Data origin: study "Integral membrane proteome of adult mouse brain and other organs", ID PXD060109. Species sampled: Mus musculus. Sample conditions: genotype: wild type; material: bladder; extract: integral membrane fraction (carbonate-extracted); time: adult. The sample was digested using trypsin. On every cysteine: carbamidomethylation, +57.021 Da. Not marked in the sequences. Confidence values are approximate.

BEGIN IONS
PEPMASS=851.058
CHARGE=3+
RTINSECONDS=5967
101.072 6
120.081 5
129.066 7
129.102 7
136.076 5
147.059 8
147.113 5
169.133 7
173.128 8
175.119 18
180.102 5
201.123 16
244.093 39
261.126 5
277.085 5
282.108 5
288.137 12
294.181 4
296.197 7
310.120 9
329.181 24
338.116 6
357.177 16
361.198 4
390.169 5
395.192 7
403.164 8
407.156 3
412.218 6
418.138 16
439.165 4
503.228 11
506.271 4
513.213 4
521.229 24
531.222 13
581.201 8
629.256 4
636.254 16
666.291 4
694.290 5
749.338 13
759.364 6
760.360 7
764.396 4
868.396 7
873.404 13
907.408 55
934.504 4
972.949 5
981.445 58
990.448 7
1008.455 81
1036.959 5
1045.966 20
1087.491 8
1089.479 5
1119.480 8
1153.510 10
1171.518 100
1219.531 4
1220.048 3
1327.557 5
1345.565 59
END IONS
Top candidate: LSLM[Oxidation]EPESEFRDIDNPSAEAER (0.99)
Modified residues: oxidation on M4; Calculated mass: 2550.1544 Da; Bonds covered: 10 of 21; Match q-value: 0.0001; Observed mass: 2550.152 Da; Residues whose order the peaks leave open: P6-E7, S8-E9, F10-D14, P16-E21
Ions assigned: y17^2 (981.445); y18^2 (1045.966); y1 (175.119); b2 (201.123); y8 (873.404); y19^2 (1119.480); a2 (173.128); y13^2 (760.360); y15^2 (868.396); b3-H2O (296.197); y7 (759.364); y18-H2O^2 (1036.959); internal LM[Oxidation]E (390.169); F immonium (120.081); y21^2 (1219.531)